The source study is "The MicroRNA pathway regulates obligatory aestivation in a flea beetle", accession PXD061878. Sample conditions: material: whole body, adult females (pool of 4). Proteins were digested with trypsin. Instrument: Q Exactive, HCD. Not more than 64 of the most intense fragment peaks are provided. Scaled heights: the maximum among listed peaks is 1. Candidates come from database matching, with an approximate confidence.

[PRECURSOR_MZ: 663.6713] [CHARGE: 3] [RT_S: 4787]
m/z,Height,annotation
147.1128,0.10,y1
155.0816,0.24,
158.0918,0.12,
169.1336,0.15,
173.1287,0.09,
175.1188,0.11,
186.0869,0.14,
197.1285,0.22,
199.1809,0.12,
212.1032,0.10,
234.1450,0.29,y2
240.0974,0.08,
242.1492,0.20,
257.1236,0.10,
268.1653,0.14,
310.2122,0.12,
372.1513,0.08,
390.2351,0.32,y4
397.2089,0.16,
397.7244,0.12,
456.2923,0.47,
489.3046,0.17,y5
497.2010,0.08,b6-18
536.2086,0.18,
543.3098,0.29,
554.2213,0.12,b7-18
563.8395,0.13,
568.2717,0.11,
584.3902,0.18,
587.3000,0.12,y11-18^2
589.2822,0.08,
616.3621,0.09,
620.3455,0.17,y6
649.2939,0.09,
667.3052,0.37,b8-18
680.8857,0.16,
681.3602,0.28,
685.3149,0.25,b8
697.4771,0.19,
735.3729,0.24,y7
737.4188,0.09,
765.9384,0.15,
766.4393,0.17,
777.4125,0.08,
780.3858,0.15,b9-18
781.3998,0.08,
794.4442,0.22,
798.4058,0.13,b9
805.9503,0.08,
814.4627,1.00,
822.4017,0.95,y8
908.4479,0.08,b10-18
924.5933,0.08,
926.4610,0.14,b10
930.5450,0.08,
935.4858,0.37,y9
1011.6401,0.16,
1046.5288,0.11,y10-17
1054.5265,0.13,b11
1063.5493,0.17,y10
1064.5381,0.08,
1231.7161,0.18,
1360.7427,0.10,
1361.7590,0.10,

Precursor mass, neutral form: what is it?
1987.992 Da; that is (m/z − 1.00728) times 3.

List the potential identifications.
EGSGPSGLLQQISDMVGVSK
Match confidence: very high, 99%

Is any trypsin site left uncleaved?
Zero missed sites.

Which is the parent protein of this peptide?
Class II aldolase/adducin N-terminal domain-containing protein (PSYICH_LOCUS2914, A0A9P0G636), residues 67 to 86.